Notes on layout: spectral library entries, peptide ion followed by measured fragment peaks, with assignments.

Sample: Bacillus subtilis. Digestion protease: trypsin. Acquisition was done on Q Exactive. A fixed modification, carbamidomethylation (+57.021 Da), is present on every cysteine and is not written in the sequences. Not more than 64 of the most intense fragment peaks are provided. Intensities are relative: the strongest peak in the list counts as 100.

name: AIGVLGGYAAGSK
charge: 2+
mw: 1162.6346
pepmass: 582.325
ms2:
  101.071: 3.5
  102.055: 2.1
  110.072: 2.5
  120.081: 8.5
  129.102: 90.7  # y1-H2O
  129.112: 3.1
  130.086: 3.6  # y1-NH3
  136.075: 14.7  # imm. Y
  139.022: 2.0
  143.117: 2.4  # int IG-CO
  147.113: 9.7  # y1
  157.096: 3.1  # int GV
  157.133: 100.0  # a2
  171.113: 3.8  # int IG
  173.128: 15.3
  175.118: 3.9
  178.054: 2.3
  183.113: 2.0
  185.127: 53.0  # b2
  201.124: 3.7
  215.138: 2.5
  234.146: 3.4  # y2
  239.177: 2.4
  242.148: 70.1  # b3
  270.184: 14.4
  278.113: 2.4  # int GGY
  280.166: 2.8
  291.164: 15.6  # y3
  295.211: 2.9
  296.195: 3.2
  310.177: 2.4
  310.208: 2.9
  313.220: 41.8  # a4
  341.217: 33.7  # b4
  349.149: 4.1  # int GGYA
  362.202: 24.3  # y4
  392.192: 2.5
  412.216: 2.4  # y9++
  417.215: 2.2
  420.189: 2.7
  433.240: 16.3  # y5
  449.219: 2.6
  474.261: 2.3
  482.780: 9.1
  534.268: 2.5
  596.301: 2.3  # y6
  653.329: 16.2  # y7
  654.321: 3.6
  689.358: 3.8
  692.338: 2.5  # y8-H2O
  710.343: 84.6  # y8
  750.526: 2.1
  823.434: 91.2  # y9
  824.418: 33.4
  825.452: 3.0
  836.455: 32.5
  837.436: 3.9
  922.488: 2.1  # y10
  923.499: 2.3  # y10 isotope
  964.536: 4.0
  979.518: 65.5  # y11
  980.505: 25.9
  981.522: 7.0
  1119.582: 2.1
Assignment confidence: 99%

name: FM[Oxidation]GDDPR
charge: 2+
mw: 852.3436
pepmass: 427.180
ms2:
  120.081: 26.7  # imm. F
  129.102: 3.4
  136.075: 2.3
  175.119: 11.9  # y1
  178.052: 1.7
  203.113: 5.4
  205.063: 1.4  # int M[Oxidation]G
  212.021: 1.7
  214.018: 1.3
  214.086: 35.4
  231.114: 6.2  # b2-CH4SO
  254.163: 2.2  # y2-H2O
  255.145: 3.9  # y2-NH3
  272.170: 100.0  # y2
  278.082: 1.5
  295.111: 9.1  # b2
  371.121: 3.9
  435.119: 6.0  # int M[Oxidation]GDD
  467.161: 1.3  # b4
  518.184: 9.9  # b5-CH4SO
  559.243: 8.5  # y5
  582.179: 4.4  # b5
  583.193: 1.6
  642.279: 2.6  # y6-CH4SO
  706.288: 3.4  # y6
Assignment confidence: 99%

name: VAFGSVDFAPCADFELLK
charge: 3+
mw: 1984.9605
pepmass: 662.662
ms2:
  101.071: 3.9
  103.054: 4.2
  115.086: 12.4
  120.081: 96.3  # imm. F
  123.080: 5.0
  129.102: 5.6  # y1-H2O
  130.086: 11.5  # y1-NH3
  141.091: 4.0
  143.117: 19.8  # a2
  147.113: 21.6  # y1
  171.113: 17.4  # b2
  191.115: 4.4
  215.138: 7.0  # int EL-CO
  226.116: 14.4
  230.093: 15.7  # int PC-CO
  234.122: 6.9
  243.134: 17.8  # int EL
  258.089: 12.9  # int PC
  260.198: 5.2  # y2
  263.104: 7.2
  267.158: 3.9
  282.120: 66.3
  297.155: 20.7
  329.124: 5.4  # int APC
  353.155: 4.7
  373.278: 5.4  # y3
  390.203: 4.4  # int FEL
  392.199: 4.3
  433.204: 3.9  # int VDFA
  444.150: 11.8  # int PCAD
  444.221: 5.6  # b5-H2O
  462.228: 3.8  # b5
  506.219: 17.6
  521.239: 4.4
  546.771: 100.0  # y9++
  577.252: 7.1
  578.267: 17.7
  590.255: 4.6
  594.935: 5.6
  608.986: 22.2
  640.308: 4.6
  649.395: 6.4  # y5
  658.307: 4.6  # b7-H2O
  676.324: 28.2  # b7
  688.345: 4.2
  689.340: 6.6
  720.267: 13.5  # int PCADFE
  725.317: 4.1
  750.350: 4.0
  764.407: 6.4  # y6
  778.367: 5.2
  805.354: 4.1
  823.385: 5.1  # b8
  833.358: 16.5
  835.449: 30.8  # y7
  837.435: 4.2
  894.415: 3.9  # b9
  897.416: 6.0
  968.439: 14.5
  995.465: 33.5  # y8
  1081.527: 5.2
  1092.550: 61.1  # y9
  1094.531: 13.1
  1994.628: 4.1
Assignment confidence: 99%

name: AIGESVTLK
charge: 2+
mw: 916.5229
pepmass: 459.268
ms2:
  101.070: 2.3
  102.055: 2.9  # imm. E
  120.081: 5.9
  129.102: 18.6  # y1-H2O
  130.086: 6.4  # y1-NH3
  136.075: 16.0
  141.102: 1.3
  143.117: 4.7  # int IG-CO
  146.059: 3.2
  147.113: 10.3  # y1
  157.133: 100.0  # a2
  169.132: 1.3
  171.112: 3.2  # int IG
  175.118: 6.1
  183.054: 3.8
  185.127: 37.5  # b2
  185.163: 3.7
  187.107: 4.2  # int SV
  187.143: 1.3  # int TL-CO
  197.128: 2.6  # int TL-H2O
  201.066: 1.3
  201.123: 2.7  # int VT
  207.112: 5.8
  210.026: 1.3
  213.158: 4.0
  215.138: 1.3  # int TL
  234.142: 3.4
  242.183: 2.0
  244.165: 1.2
  260.198: 5.8  # y2
  261.155: 1.3
  262.139: 1.3
  304.166: 2.2
  322.183: 3.6
  322.991: 5.8
  324.195: 1.2
  355.159: 1.3
  361.243: 7.2  # y3
  362.201: 7.5
  416.214: 6.6
  428.740: 2.3
  438.199: 2.5
  456.207: 1.3
  474.211: 2.7
  475.280: 2.3
  487.248: 4.0
  520.776: 2.2
  547.349: 6.4  # y5
  569.297: 2.2
  570.303: 2.3
  576.332: 3.1
  586.316: 2.2
  615.335: 2.4
  633.358: 21.7
  634.354: 5.8
  647.327: 2.5
  676.378: 4.2  # y6
  699.405: 2.2
  714.398: 2.4
  715.395: 3.2  # y7-H2O
  732.430: 19.4
  733.409: 67.9  # y7
  803.449: 8.0
  804.466: 3.9
Assignment confidence: 99%

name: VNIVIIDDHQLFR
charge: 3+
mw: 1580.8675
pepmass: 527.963
ms2:
  115.086: 4.1
  120.081: 23.7  # imm. F
  129.102: 6.6
  136.075: 5.5
  147.111: 3.8
  169.097: 12.3
  175.118: 12.2  # y1
  177.102: 30.7
  178.052: 3.6
  183.148: 6.1
  185.164: 44.7  # int IV-CO
  186.123: 11.9  # a2
  197.092: 14.1  # b2-NH3
  199.179: 22.7  # int II-CO
  200.140: 25.6  # int NI-CO
  211.145: 5.0
  213.159: 36.9  # int IV
  214.118: 100.0  # b2
  227.175: 5.8  # int II
  228.133: 15.3  # int NI
  229.116: 3.4  # int ID
  233.163: 13.9
  276.170: 17.9
  282.182: 24.1
  310.177: 3.3  # b3-NH3
  327.203: 22.4  # b3
  350.694: 12.1  # y5++
  381.250: 12.6
  408.212: 16.1  # y6++
  430.243: 4.5
  435.273: 11.0  # y3
  457.217: 2.9  # y7-NH3++
  465.727: 15.3  # y7++
  475.006: 16.1
  486.850: 3.7
  493.011: 5.2
  513.250: 3.5
  522.268: 54.2  # y8++
  530.261: 3.1
  563.328: 10.0  # y4
  569.800: 3.2  # y9-H2O++
  578.809: 39.2  # y9++
  589.916: 2.8
  628.340: 27.1  # y10++
  660.299: 3.5
  684.881: 4.0  # y11++
  700.394: 22.3  # y5
  701.375: 4.7
  722.343: 3.6
  749.357: 5.8
  750.350: 12.5
  751.365: 4.3
  793.350: 5.9
  794.368: 4.4
  815.398: 11.9
  816.415: 3.6
  930.439: 42.4  # y7
  932.454: 4.5
  951.875: 3.1
  1043.532: 44.1  # y8
  1044.516: 15.0
  1156.614: 16.0  # y9
  1431.883: 3.5
Assignment confidence: 99%